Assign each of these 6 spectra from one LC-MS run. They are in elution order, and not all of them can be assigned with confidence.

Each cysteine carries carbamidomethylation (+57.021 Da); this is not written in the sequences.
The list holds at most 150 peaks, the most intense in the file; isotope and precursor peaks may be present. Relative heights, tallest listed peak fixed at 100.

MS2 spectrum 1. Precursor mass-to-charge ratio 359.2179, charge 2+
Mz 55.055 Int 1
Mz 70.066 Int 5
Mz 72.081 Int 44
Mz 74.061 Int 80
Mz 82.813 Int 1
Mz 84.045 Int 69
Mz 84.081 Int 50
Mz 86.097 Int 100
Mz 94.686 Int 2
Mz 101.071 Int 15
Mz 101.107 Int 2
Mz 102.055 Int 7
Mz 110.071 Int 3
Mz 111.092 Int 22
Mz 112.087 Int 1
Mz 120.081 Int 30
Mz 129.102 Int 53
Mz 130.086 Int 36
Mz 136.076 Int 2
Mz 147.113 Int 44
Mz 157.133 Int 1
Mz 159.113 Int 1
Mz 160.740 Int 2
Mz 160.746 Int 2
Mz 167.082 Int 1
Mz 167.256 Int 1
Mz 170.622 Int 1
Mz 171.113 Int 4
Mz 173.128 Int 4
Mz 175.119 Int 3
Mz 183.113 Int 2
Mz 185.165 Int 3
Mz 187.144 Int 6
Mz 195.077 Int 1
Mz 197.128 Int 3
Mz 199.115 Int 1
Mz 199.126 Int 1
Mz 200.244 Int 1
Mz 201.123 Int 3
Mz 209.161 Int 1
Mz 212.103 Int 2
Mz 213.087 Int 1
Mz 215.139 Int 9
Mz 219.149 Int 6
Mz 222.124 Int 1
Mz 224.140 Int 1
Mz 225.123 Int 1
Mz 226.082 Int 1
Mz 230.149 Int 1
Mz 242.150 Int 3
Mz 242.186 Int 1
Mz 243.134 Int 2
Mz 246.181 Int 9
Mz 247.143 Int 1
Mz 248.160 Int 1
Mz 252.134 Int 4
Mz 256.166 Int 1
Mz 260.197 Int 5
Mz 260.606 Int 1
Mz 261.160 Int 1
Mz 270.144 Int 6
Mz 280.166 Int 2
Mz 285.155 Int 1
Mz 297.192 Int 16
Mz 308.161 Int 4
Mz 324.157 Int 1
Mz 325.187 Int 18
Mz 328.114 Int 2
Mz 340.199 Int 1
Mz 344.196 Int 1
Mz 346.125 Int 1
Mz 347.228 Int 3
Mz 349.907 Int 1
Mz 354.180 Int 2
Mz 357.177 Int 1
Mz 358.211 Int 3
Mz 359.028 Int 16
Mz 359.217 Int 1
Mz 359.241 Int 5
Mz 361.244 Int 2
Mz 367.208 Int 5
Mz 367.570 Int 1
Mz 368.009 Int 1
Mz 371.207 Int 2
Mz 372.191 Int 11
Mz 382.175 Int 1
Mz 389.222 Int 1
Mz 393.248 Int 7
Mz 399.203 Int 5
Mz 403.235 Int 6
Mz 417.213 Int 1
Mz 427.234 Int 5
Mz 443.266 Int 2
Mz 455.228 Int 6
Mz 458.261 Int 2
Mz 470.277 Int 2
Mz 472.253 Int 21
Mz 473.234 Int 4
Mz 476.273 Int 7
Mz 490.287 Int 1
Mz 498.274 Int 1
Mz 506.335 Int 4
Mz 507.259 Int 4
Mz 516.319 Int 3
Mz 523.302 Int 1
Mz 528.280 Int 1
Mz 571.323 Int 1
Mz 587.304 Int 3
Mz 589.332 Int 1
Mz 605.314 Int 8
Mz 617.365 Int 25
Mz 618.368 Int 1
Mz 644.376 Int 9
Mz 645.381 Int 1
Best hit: KGANVTK
Reliability: long shot, 25%
Next best: something unlisted (likely, 75%)
Annotation:
ion	m/z
imm V	72.081
imm T	74.061
imm K-17	84.081
a_1	101.107
y_1-18	129.102
y_1-17	130.086
y_1	147.113
y_2-18	230.149
y_2	248.160
y_3	347.228
b_4-17	354.180
prec^2	359.217
b_4	371.207
y_4-18	443.266
b_5	470.277
b_6	571.323
y_6	589.332

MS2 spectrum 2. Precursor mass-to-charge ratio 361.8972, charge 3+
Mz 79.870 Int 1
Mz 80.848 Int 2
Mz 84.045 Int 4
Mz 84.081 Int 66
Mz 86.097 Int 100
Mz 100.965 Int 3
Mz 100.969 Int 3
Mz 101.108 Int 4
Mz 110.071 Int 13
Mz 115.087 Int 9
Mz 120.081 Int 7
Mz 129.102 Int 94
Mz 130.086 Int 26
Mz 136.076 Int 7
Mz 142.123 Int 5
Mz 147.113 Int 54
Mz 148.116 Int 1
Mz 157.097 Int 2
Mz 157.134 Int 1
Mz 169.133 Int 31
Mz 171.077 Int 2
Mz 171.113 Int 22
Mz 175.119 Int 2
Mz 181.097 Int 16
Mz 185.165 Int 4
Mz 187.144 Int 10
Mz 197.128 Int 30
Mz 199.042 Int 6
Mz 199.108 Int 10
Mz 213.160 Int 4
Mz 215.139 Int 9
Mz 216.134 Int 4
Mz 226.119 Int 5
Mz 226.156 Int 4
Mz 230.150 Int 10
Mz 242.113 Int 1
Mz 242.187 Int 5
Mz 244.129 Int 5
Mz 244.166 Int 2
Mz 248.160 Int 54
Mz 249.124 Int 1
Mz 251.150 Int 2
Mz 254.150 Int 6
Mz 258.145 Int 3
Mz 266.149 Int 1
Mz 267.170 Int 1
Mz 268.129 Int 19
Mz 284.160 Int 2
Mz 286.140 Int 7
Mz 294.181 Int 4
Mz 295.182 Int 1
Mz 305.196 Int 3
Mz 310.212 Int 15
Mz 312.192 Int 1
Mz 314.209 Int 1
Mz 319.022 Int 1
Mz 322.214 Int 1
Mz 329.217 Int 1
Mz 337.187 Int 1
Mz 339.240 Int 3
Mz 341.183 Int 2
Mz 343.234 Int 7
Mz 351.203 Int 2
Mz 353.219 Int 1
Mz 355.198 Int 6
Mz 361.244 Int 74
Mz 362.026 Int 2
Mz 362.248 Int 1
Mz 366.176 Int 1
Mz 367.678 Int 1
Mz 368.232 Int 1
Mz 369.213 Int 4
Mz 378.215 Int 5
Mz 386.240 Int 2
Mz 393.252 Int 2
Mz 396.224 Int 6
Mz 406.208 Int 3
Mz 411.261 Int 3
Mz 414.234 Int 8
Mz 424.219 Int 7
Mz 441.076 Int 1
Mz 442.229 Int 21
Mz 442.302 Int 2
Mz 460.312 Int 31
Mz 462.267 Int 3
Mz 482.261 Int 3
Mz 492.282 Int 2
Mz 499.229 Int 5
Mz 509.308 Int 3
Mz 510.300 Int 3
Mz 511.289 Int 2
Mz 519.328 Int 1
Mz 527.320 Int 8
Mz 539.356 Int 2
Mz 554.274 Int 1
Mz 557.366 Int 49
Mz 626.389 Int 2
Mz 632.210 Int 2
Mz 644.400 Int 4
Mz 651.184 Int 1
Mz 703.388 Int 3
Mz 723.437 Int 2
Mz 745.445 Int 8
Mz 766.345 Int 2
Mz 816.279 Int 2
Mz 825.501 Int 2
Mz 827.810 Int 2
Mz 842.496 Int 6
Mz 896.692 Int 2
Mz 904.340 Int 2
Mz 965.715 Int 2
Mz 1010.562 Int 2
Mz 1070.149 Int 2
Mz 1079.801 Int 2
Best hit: IGDKLISLPK
Reliability: very likely, 90%
Next best: none close
Modifications: none | Formula: C50H90N12O14 | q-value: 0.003 | Order not fixed by the main ion series: I1-G2, I6-L8
Annotation:
ion	m/z
imm K-17	84.081
imm L/I	86.097
imm K	101.108
y_1-18	129.102
y_1-17	130.086
y_1	147.113
y_1 iso1	148.116
b_2	171.113
b_4-17^2	199.108
y_2-18	226.156
y_2	244.166
a_3	258.145
b_3-18	268.129
b_3	286.140
y_8^3	305.196
b_6-17^2	312.192
internal-LIS	314.209
y_3-18	339.240
a_4	386.240
b_4-18	396.224
internal-ISLP	411.261
b_4	414.234
internal-KLIS	442.302
b_5-18	509.308
b_5	527.320
y_5-18	539.356
y_5	557.366

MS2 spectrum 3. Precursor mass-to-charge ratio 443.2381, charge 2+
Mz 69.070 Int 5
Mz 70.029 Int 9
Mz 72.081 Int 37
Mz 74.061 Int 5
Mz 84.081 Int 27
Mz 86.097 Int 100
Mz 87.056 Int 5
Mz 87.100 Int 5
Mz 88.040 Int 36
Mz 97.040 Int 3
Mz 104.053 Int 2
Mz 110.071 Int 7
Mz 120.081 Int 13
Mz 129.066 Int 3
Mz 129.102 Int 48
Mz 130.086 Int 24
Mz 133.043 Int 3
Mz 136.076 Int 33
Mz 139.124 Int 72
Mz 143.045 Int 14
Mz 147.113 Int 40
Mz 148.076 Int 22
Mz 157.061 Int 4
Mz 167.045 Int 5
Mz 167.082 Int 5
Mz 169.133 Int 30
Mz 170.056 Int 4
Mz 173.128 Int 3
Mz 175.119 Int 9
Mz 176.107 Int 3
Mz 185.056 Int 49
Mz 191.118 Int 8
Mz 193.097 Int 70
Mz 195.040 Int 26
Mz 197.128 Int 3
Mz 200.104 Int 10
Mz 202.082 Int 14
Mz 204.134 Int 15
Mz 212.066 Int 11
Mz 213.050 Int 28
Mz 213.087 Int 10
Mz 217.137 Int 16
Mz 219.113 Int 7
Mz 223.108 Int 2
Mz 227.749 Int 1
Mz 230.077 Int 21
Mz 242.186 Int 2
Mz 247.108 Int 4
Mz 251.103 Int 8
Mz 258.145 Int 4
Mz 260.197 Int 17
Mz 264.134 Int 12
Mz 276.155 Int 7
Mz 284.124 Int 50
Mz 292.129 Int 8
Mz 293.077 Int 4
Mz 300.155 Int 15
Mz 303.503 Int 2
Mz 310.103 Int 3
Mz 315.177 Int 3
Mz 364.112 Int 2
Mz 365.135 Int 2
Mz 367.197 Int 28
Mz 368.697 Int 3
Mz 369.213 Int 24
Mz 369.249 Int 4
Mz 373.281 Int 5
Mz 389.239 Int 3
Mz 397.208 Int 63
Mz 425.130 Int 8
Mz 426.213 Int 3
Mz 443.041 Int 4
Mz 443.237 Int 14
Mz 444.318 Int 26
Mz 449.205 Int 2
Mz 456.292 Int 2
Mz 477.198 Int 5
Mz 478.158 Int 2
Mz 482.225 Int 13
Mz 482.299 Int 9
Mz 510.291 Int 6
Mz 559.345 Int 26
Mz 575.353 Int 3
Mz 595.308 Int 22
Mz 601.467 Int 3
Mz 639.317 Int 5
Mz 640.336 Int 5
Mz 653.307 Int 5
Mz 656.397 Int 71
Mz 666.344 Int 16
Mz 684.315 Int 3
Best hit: DNPDALIK
Reliability: likely, 80%
Next best: something unlisted (long shot, 20%)
Annotation:
ion	m/z
imm K-17	84.081
imm L/I	86.097
imm N	87.056
imm L/I iso1	87.100
a_1	88.040
y_1-18	129.102
y_1-17	130.086
y_1	147.113
a_2	202.082
b_2-18	212.066
b_2-17	213.050
b_2	230.077
y_2-18	242.186
y_2	260.197
internal-PDA	284.124
internal-DAL	300.155
b_3-17	310.103
y_3	373.281
internal-PDAL	397.208
b_4-17	425.130
prec^2	443.237
internal-PDALI	510.291
y_5	559.345
y_6	656.397

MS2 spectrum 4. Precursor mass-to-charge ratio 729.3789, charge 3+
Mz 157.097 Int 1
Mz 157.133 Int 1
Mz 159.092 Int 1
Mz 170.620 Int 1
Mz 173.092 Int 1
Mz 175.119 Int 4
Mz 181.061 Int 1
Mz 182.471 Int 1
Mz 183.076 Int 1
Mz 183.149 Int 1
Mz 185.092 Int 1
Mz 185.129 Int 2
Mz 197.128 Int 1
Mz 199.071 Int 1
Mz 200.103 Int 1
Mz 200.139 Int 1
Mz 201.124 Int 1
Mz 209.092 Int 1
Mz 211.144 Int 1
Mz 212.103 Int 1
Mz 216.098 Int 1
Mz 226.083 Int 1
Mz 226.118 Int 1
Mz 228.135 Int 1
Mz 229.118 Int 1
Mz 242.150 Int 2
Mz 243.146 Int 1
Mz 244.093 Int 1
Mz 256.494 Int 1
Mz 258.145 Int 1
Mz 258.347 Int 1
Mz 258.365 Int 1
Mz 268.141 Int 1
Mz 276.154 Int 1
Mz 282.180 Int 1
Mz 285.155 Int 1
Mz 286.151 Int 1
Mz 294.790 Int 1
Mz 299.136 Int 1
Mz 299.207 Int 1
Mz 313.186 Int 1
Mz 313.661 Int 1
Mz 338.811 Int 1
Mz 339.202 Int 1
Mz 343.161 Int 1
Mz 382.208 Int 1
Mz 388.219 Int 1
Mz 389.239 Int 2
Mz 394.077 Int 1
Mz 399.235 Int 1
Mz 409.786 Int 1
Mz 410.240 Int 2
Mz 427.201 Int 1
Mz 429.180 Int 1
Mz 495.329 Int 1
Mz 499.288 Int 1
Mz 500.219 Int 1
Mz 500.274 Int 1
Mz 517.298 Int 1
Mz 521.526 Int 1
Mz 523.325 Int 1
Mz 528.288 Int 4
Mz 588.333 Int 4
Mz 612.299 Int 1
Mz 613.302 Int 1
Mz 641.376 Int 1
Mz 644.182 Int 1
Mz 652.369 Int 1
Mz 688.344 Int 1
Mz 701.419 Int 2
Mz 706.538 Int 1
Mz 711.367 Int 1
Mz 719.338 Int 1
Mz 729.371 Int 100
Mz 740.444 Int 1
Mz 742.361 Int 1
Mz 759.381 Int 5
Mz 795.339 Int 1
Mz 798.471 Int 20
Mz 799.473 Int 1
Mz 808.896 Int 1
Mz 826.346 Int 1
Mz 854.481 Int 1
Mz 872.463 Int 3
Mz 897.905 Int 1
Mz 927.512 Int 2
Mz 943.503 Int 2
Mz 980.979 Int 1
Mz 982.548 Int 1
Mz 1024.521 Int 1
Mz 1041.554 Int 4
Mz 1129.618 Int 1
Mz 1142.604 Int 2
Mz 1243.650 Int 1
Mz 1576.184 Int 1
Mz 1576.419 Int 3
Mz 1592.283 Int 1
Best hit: unassigned

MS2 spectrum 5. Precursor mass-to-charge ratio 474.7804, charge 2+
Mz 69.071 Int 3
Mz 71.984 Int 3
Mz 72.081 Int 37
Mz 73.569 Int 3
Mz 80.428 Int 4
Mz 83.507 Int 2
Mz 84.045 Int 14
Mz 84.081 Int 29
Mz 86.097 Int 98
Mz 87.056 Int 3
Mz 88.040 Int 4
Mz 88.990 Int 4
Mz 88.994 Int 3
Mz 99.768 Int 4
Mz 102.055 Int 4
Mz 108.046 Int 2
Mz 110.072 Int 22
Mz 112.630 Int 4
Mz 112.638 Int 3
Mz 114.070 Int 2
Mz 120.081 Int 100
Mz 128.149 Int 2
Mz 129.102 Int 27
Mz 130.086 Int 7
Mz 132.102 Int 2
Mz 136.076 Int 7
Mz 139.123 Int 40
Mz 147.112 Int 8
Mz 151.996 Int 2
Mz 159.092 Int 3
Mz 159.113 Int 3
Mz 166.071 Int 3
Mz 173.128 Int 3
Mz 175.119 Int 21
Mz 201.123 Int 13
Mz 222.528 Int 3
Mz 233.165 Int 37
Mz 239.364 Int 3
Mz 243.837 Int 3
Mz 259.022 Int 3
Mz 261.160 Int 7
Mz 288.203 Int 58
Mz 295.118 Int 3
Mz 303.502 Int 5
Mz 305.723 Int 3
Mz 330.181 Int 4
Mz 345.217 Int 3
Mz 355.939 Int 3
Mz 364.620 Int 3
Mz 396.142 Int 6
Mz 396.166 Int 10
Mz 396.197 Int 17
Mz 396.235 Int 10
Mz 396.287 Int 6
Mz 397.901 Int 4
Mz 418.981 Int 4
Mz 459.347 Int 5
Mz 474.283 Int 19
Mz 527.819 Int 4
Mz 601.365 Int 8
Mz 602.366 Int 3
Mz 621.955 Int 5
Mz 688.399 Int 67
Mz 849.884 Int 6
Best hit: unidentified

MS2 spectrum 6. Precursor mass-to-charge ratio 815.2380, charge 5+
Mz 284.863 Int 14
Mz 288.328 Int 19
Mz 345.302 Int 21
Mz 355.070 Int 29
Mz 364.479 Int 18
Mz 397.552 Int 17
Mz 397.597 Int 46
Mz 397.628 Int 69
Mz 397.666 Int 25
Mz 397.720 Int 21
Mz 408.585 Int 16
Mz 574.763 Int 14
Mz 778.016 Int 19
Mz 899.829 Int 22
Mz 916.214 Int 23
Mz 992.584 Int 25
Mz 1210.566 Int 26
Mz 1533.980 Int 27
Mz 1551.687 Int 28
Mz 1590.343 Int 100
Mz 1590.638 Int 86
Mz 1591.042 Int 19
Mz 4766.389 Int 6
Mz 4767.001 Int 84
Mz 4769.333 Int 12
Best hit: LIRPSIPQPNTGGVVKVINAPSDSPVRIICVM[Oxidation]DPNSSK
Reliability: toss-up, 55%
Next best: NMTTTTKASSANSLEVSWLAISSISMIVIGLINGHLRR (long shot, 10%); something unlisted (long shot, 35%)
More than one peptide fits the precursor and some of the fragments.
Annotation (top candidate):
ion	m/z
y_7^2	397.666
y_10-18^2	574.763
b_19^2	992.584

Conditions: Sampled organism(s): Schistosoma mansoni. The study maps the proteins of the esophagus and gut of adult Schistosoma mansoni to find vaccine candidates targeted by protective immunity. Dissected esophageal fragments and male heads were compared by shotgun proteomics with the posterior third of the male body, used as a reference proteome for relative quantification. Recorded for this sample: material: esophageal fragment; time: adult, 45 days after mouse infection. The digest was prepared with trypsin.